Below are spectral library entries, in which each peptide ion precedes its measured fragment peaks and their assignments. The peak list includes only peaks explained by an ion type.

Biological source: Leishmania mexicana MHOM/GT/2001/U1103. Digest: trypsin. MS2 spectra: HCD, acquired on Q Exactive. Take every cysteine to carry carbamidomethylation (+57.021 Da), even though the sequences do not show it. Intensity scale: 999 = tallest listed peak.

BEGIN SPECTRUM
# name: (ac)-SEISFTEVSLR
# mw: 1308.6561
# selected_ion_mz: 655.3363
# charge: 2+
│ mass/charge │ Abund │ label │
│ 938.493 │ 999 │ y8 │
│ 241.081 │ 519 │ b2-H2O │
│ 851.460 │ 406 │ y7 │
│ 704.393 │ 339 │ y6 │
│ 474.302 │ 222 │ y4 │
│ 259.091 │ 157 │ b2 │
│ 603.347 │ 141 │ y5 │
│ 375.235 │ 140 │ y3 │
│ 441.198 │ 116 │ b4-H2O │
│ 920.487 │ 96 │ y8-H2O │
│ 312.154 │ 91 │ int. EIS-H2O │
│ 372.176 │ 84 │ b3 │
│ 358.210 │ 78 │ y3-NH3 │
│ 344.183 │ 72 │ a3 │
│ 201.124 │ 68 │ int. IS │
│ 271.176 │ 40 │ y2-NH3 │
│ 207.113 │ 37 │ int. SF-CO │
│ 231.097 │ 36 │ a2 │
│ 288.203 │ 36 │ y2 │
│ 1051.576 │ 34 │ y9 │
│ 686.382 │ 33 │ y6-H2O │
│ 336.153 │ 32 │ int. SFT │
│ 459.204 │ 30 │ b4 │
│ 318.145 │ 28 │ int. SFT-H2O │
│ 235.108 │ 27 │ int. SF │
│ 330.164 │ 23 │ int. EIS │
│ 457.274 │ 21 │ y4-NH3 │
│ 183.114 │ 17 │ int. IS-H2O │
END SPECTRUM
Est. probability: 99%

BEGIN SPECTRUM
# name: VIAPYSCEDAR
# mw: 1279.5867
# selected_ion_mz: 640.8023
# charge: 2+
│ mass/charge │ Abund │ label │
│ 997.404 │ 999 │ y8 │
│ 737.288 │ 955 │ y6 │
│ 185.165 │ 871 │ a2 │
│ 246.156 │ 822 │ y2 │
│ 900.351 │ 695 │ y7 │
│ 213.160 │ 641 │ b2 │
│ 1068.441 │ 550 │ y9 │
│ 233.128 │ 480 │ int. PY-CO │
│ 650.255 │ 199 │ y5 │
│ 261.122 │ 145 │ int. PY │
│ 361.182 │ 107 │ y3 │
│ 752.257 │ 84 │ int. PYSCED │
│ 980.382 │ 71 │ y8-NH3 │
│ 348.155 │ 70 │ int. PYS │
│ 284.197 │ 69 │ b3 │
│ 492.138 │ 67 │ int. SCED │
│ 1051.424 │ 63 │ y9-NH3 │
│ 490.222 │ 62 │ y4 │
│ 499.205 │ 57 │ y8 2+ │
│ 248.070 │ 55 │ int. SC │
│ 720.266 │ 48 │ y6-NH3 │
│ 187.072 │ 32 │ int. DA │
│ 251.103 │ 29 │ int. YS │
│ 344.156 │ 24 │ y3-NH3 │
│ 229.130 │ 22 │ y2-NH3 │
│ 719.273 │ 21 │ y6-H2O │
│ 332.160 │ 20 │ int. APY │
│ 290.082 │ 19 │ int. CE │
│ 405.106 │ 17 │ int. CED │
│ 233.093 │ 14 │ int. YS-H2O │
END SPECTRUM
Est. probability: 99%

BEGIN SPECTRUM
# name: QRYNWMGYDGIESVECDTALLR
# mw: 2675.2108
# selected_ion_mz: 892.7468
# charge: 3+
│ mass/charge │ Abund │ label │
│ 977.471 │ 999 │ y8 │
│ 573.372 │ 667 │ y5 │
│ 848.430 │ 631 │ y7 │
│ 1163.572 │ 600 │ y10 │
│ 1271.523 │ 472 │ b10 │
│ 1292.614 │ 460 │ y11 │
│ 1214.504 │ 410 │ b9 │
│ 936.415 │ 318 │ b7 │
│ 879.393 │ 304 │ b6 │
│ 748.349 │ 277 │ b5 │
│ 688.400 │ 270 │ y6 │
│ 1076.537 │ 270 │ y9 │
│ 851.395 │ 210 │ a6 │
│ 720.356 │ 206 │ a5 │
│ 562.275 │ 189 │ b4 │
│ 288.203 │ 169 │ y2 │
│ 472.324 │ 166 │ y4 │
│ 336.119 │ 166 │ int. GYD │
│ 193.097 │ 151 │ int. GY-CO │
│ 959.462 │ 137 │ y8-H2O │
│ 1254.503 │ 135 │ b10-NH3 │
│ 1071.489 │ 126 │ a8 │
│ 401.287 │ 122 │ y3 │
│ 1099.472 │ 114 │ b8 │
│ 268.142 │ 94 │ b2-NH3 │
│ 285.167 │ 88 │ b2 │
│ 862.372 │ 84 │ b6-NH3 │
│ 276.065 │ 83 │ int. CD │
│ 221.092 │ 82 │ int. GY │
│ 271.176 │ 73 │ y2-NH3 │
│ 1243.533 │ 69 │ a10 │
│ 1513.650 │ 67 │ b12 │
│ 377.112 │ 59 │ int. CDT │
│ 908.421 │ 56 │ a7 │
│ 545.251 │ 53 │ b4-NH3 │
│ 393.139 │ 52 │ int. GYDG │
│ 359.101 │ 52 │ int. CDT-H2O │
│ 279.098 │ 51 │ int. YD │
│ 731.326 │ 50 │ b5-NH3 │
│ 1384.602 │ 49 │ b11 │
│ 1582.668 │ 47 │ b13-H2O │
END SPECTRUM
Est. probability: 99%

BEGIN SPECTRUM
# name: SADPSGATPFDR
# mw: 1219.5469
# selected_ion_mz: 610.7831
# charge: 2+
│ mass/charge │ Abund │ label │
│ 850.404 │ 999 │ y8 │
│ 763.374 │ 676 │ y7 │
│ 534.264 │ 609 │ y4 │
│ 947.464 │ 600 │ y9 │
│ 185.092 │ 303 │ int. PS │
│ 517.242 │ 239 │ y4-NH3 │
│ 635.312 │ 226 │ y5 │
│ 274.102 │ 184 │ b3 │
│ 832.392 │ 168 │ y8-H2O │
│ 706.354 │ 79 │ y6 │
│ 213.087 │ 77 │ int. DP │
│ 474.229 │ 61 │ y9 2+ │
│ 242.112 │ 51 │ int. PSG │
│ 617.299 │ 45 │ y5-H2O │
│ 224.104 │ 43 │ int. PSG-H2O │
│ 216.098 │ 39 │ int. SGA │
END SPECTRUM
Est. probability: 99%